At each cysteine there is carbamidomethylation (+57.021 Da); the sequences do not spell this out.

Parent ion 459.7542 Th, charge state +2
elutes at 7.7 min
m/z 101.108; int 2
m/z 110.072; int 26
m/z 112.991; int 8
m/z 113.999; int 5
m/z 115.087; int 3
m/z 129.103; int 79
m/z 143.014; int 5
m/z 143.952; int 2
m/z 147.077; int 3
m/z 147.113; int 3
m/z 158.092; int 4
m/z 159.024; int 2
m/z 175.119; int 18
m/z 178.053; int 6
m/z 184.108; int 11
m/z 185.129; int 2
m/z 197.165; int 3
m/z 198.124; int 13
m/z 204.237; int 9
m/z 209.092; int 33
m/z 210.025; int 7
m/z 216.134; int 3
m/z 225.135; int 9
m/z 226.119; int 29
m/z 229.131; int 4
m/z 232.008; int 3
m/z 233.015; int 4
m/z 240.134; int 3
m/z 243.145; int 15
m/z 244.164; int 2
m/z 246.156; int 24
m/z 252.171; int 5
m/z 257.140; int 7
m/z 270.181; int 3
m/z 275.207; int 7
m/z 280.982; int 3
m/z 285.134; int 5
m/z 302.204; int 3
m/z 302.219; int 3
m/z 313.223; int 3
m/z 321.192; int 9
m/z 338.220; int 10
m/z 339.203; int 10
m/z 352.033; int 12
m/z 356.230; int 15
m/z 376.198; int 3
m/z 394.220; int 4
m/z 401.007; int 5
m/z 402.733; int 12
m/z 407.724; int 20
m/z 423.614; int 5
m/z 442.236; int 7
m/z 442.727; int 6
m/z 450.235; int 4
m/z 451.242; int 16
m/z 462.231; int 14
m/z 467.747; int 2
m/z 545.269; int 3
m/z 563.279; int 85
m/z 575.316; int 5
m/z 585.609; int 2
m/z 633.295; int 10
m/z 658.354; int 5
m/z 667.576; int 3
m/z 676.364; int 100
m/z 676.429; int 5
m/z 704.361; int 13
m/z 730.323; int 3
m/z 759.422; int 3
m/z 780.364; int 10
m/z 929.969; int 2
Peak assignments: 175.119 y1 +R, 246.156 y2 +A, 462.231 y4 +SE, 563.279 y5 +T, 676.364 y6 +L, 402.733 y7^2 +K, 243.145 b2 +NK, 356.230 b3 +L, 158.092 y1-17, 229.131 y2-17, 545.269 y5-18, 658.354 y6-18, 394.220 y7-17^2, 225.135 b2-18, 226.119 b2-17, 338.220 b3-18, 339.203 b3-17, 451.242 parent-17^2, 101.108 imm K
Best hit: NKLTSEAR (confidence 99%)
Error: +0.9 ppm; Explained intensity: 48%; Cleavages seen: 6 of 7; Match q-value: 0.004; Protein match: Myeloid cell nuclear differentiation antigen (MNDA, P41218); Position in protein: 120-127

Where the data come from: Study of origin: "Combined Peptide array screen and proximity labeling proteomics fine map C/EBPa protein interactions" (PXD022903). organism=Homo sapiens. Recorded for this sample: strain: NB4; material: cells; genotype: BirA* ligase only (control); extract: neutravidin pulldown of biotinylated proteins; method: BioID, label-free DDA, Q Exactive HF-X. Digestion enzyme: trypsin. Fragmented by HCD.